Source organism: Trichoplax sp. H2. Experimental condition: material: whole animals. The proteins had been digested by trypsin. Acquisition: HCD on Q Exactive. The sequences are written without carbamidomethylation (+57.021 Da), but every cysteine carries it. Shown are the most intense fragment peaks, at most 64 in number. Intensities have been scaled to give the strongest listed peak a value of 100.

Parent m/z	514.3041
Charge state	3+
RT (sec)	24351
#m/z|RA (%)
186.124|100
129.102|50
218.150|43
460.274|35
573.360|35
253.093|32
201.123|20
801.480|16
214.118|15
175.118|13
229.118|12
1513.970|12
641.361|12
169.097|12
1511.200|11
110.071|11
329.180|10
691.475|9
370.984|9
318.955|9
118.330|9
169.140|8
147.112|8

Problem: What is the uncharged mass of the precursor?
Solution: Taking the proton mass 1.00728 off the m/z and then multiplying by 3 gives 1539.890 Da.

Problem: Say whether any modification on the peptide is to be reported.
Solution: Modifications to report: none.

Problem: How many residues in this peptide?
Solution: Number of residues: 14.

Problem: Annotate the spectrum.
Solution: 147.112 is y1 +K, 218.150 is y2 +A, 460.274 is y4 +LE, 573.360 is y5 +L, 214.118 is b2 +NV, 641.361 is b6, 129.102 is y1-H2O, 201.123 is y2-NH3, 329.180 is y3-H2O, 186.124 is a2, 229.118 is int DL

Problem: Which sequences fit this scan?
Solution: NVAKDLVDLLLEAK
Match confidence: 99%
Alternative assignments: none found

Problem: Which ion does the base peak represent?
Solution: The m/z 186.124 peak is a2, meaning the first 2 residues (NV), charge 1+, minus CO.

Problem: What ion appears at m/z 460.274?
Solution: That's y4 at m/z 460.274, in other words the last 4 residues (LEAK), charge 1+.